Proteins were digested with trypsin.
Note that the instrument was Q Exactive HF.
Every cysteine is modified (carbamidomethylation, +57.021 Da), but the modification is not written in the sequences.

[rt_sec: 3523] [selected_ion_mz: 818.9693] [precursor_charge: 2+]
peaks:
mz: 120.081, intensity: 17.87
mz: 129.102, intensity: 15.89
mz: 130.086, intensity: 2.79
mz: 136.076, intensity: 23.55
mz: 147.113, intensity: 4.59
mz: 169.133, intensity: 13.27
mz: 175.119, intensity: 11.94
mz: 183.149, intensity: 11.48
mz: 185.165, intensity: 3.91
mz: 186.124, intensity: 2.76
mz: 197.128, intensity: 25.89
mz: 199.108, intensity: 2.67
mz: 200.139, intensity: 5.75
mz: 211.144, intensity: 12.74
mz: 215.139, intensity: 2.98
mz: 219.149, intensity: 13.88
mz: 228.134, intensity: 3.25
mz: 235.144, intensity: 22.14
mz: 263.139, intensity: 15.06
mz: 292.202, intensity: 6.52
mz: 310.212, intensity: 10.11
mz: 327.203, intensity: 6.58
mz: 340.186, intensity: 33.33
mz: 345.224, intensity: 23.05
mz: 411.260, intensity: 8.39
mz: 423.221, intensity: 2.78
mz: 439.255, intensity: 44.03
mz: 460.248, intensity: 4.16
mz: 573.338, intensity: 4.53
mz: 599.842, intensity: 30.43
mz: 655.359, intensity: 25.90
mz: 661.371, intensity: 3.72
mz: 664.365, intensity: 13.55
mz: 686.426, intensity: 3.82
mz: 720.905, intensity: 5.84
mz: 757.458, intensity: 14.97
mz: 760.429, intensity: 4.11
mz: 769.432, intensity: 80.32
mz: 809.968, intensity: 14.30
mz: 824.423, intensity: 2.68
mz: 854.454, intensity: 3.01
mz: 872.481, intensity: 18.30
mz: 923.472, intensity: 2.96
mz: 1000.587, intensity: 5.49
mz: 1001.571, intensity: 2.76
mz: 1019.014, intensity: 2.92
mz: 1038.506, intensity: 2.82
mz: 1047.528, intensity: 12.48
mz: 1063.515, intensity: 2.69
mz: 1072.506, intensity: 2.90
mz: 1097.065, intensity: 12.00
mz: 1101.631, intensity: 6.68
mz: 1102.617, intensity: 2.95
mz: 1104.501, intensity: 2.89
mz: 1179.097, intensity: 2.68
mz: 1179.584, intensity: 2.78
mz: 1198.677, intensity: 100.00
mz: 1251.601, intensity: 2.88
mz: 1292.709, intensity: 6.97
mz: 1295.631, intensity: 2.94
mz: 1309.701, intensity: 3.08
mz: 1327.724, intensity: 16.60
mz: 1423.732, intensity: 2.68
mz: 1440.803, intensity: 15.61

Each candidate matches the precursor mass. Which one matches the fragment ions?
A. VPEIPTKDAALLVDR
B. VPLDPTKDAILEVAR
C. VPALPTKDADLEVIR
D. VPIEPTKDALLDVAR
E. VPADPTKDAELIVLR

D fits best.

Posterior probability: 0.99
Ions assigned:
175.119	y1
345.224	y3
460.248	y4
573.338	y5
686.426	y6
757.458	y7
872.481	y8
1000.587	y9
1101.631	y10
1198.677	y11
599.842	y11++
1327.724	y12
664.365	y12++
1440.803	y13
720.905	y13++
769.432	y14++
197.128	b2
310.212	b3
439.255	b4
1292.709	b12
1309.701	y12-H2O
655.359	y12-H2O++
760.429	y14-H2O++
292.202	b3-H2O
169.133	a2
411.260	a4
809.968	parent-H2O++
183.149	internal-PI-CO
199.108	internal-PT
211.144	internal-PI
327.203	internal-PTK
340.186	internal-PIE